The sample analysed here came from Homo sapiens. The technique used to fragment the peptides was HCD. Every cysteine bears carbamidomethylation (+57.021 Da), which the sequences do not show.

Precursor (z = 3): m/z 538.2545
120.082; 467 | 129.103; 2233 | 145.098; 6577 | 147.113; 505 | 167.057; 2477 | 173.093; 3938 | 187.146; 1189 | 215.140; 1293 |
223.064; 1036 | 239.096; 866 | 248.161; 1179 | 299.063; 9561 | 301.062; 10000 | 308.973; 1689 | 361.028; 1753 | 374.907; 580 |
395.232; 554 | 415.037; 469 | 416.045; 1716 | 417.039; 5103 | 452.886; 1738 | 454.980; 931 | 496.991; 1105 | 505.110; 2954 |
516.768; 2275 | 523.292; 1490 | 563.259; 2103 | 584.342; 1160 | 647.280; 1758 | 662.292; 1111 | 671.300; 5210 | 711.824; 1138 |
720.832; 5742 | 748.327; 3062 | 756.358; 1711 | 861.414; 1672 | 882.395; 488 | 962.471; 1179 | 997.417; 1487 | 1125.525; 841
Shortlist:
#1 TAVSEKDDQ(deam)DGAFTK (prob. 99%)
Calculated mass: 1611.7264 Da
Precursor error: +9.5 ppm
Intensity explained: 40%
Bond coverage: 10 of 14
Protein match: Bleomycin hydrolase (BLMH, Q13867)
Taxon: Homo sapiens
Residues whose order the peaks leave open: S4-E5, D8-D10, G11-A12
Peak labels:
m/z 147.113: y1
m/z 248.161: y2
m/z 395.232: y3
m/z 523.292: y5
m/z 882.395: y8
m/z 997.417: y9
m/z 1125.525: y10
m/z 563.259: y10++
m/z 671.300: y12++
m/z 720.832: y13++
m/z 756.358: y14++
m/z 173.093: b2
m/z 129.103: y1-H2O
m/z 662.292: y12-H2O++
m/z 711.824: y13-H2O++
m/z 145.098: a2
m/z 120.082: imm F